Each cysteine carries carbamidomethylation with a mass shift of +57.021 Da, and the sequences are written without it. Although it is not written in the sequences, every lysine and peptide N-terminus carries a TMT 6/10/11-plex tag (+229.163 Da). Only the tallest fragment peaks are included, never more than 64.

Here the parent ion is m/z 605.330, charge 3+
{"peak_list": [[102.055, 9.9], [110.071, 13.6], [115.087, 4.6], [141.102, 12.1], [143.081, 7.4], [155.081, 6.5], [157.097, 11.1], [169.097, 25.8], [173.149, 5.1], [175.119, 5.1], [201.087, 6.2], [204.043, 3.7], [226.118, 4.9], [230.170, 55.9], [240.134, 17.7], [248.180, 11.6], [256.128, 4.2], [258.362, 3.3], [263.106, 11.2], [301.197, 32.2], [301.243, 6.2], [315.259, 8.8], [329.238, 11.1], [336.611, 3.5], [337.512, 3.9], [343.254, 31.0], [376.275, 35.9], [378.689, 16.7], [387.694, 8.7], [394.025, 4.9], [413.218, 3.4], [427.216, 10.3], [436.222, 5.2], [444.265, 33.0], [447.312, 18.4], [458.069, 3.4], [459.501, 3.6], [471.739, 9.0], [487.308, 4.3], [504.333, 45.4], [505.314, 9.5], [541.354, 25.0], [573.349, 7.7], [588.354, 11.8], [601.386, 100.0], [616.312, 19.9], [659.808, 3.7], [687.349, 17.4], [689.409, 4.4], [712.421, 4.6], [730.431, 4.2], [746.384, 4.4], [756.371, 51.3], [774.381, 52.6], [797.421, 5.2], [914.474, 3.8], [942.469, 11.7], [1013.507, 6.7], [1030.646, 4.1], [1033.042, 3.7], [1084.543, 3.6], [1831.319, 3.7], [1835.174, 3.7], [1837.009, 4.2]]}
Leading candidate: VN(deam)GDASPAAAEPGAK
Confidence: 99%
Mods: deamidation on N2
Formula: C72[13C]8H130N18[15N]2O27
Calculated monoisotopic mass: 1812.9623 Da
Matched intensity: 70%
Backbone bonds with an ion: 12 of 14
Source protein: Myristoylated alanine-rich C-kinase substrate (Marcks, P26645)
Neutral mass: 1812.968 Da
Stretches of unproven order: G3-D4, P7-A8
Peaks accounted for: {"601.386": "y(4)", "230.170": "intact tag", "774.381": "b(6)", "756.371": "b(6)-18", "504.333": "y(3)", "376.275": "y(1)", "444.265": "b(2)", "301.197": "y(4)(2+)", "169.097": "int PA", "616.312": "b(4)", "447.312": "y(2)", "240.134": "int PAA", "687.349": "b(5)", "141.102": "int PA-28", "942.469": "b(8)", "329.238": "b(1)", "102.055": "E immonium", "143.081": "int AA", "1013.507": "b(9)", "155.081": "int PG", "201.087": "int AE", "301.243": "a(1)", "226.118": "int PGA", "115.087": "int AA-28", "712.421": "y(5)-18", "746.384": "a(6)", "487.308": "y(3)-17", "256.128": "int ASP", "730.431": "y(5)", "914.474": "a(8)", "1084.543": "b(10)"}

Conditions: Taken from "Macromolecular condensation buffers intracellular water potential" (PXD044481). Origin (species): Mus musculus. Sample conditions: material: primary lung fibroblasts; tmt channels: control, hypoosmotic, hyperosmotic, low temperature, high temperature (duplicates) mixed in one run. Digestion was done with trypsin. Acquisition details: instrument Q Exactive, fragmentation HCD.